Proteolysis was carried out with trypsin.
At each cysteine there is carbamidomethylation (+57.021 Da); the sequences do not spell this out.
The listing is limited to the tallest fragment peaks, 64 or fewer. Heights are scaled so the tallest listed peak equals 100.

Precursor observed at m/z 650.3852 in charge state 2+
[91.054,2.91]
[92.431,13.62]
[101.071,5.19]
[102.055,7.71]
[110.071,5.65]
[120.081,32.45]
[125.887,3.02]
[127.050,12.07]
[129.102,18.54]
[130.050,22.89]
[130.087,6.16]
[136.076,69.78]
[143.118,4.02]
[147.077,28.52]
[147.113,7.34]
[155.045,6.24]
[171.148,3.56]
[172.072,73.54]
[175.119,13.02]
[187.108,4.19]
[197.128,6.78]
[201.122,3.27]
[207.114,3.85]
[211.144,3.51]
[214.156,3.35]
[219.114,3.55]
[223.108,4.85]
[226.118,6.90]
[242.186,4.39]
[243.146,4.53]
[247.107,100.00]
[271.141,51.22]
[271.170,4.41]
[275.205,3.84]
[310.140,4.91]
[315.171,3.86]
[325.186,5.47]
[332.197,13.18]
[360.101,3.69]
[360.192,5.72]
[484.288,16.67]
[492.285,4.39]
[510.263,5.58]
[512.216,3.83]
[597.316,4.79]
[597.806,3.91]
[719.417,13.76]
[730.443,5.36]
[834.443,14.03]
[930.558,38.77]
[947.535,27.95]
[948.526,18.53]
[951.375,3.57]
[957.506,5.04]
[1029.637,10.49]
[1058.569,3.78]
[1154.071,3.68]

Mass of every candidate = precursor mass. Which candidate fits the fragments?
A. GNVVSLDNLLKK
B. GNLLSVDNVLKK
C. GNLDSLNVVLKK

Which one? A, GNVVSLDNLLKK.

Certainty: 99%
Interpreted peaks: 172.072 b(2), 271.141 b(3), 930.558 y(8), 129.102 y(1)-H2O, 1029.637 y(9), 147.113 y(1), 155.045 b(2)-NH3, 130.087 y(1)-NH3, 730.443 y(6), 243.146 a(3), 275.205 y(2)